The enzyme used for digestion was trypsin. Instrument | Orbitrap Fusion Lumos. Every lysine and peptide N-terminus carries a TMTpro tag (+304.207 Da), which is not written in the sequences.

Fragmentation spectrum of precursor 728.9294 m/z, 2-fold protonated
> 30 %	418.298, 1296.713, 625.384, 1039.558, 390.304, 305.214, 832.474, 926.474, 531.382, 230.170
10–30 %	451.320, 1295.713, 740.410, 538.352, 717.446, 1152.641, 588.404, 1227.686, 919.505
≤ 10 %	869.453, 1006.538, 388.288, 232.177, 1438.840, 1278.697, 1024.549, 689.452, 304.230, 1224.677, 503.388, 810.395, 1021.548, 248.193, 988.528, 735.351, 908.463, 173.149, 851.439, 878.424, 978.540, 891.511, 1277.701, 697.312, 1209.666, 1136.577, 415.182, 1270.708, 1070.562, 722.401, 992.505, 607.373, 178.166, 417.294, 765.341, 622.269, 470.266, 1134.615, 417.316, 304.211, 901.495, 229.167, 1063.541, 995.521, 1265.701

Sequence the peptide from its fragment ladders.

Precursor neutral mass is 1455.844 Da (m/z 728.9294, charge state 2+).

The y ions, taken from the C-terminus, build up from water plus a proton (19.018):
y1 451.320: +432.302 = K(+304.21)
y2 538.352: +87.032 = S
y3 625.384: +87.032 = S
y4 740.410: +115.026 = D
y5 869.453: +129.043 = E
y6 926.474: +57.021 = G
y7 1039.558: +113.084 = L/I
Intact peptide (MH+) less the final y ion: 417.29 = L/I with the terminal +304.21

b series, N-terminal end first, starting from the mass of a proton (1.007):
b1 418.298: +417.291 = L/I with the terminal +304.21
b2 531.382: +113.084 = L/I
b3 588.404: +57.022 = G
b4 717.446: +129.042 = E
b5 832.474: +115.028 = D
b6 919.505: +87.031 = S
b7 1006.538: +87.033 = S
MH+ minus water minus the last b ion: 432.30 = K(+304.21)

The peptide matched here is ILGEDSSK; its mass is calculated as 1455.843 Da. The ladders do not distinguish L from I.

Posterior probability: 0.99
Identified fragments:
305.214 tag ion
390.304 a(1)
415.182 internal-LGED
418.298 b(1)
451.320 y(1)
503.388 a(2)
531.382 b(2)
538.352 y(2)
588.404 b(3)
607.373 y(3)-18
625.384 y(3)
689.452 a(4)
717.446 b(4)
722.401 y(4)-18
740.410 y(4)
832.474 b(5)
851.439 y(5)-18
869.453 y(5)
891.511 a(6)
901.495 b(6)-18
908.463 y(6)-18
919.505 b(6)
926.474 y(6)
978.540 a(7)
988.528 b(7)-18
1006.538 b(7)
1021.548 y(7)-18
1039.558 y(7)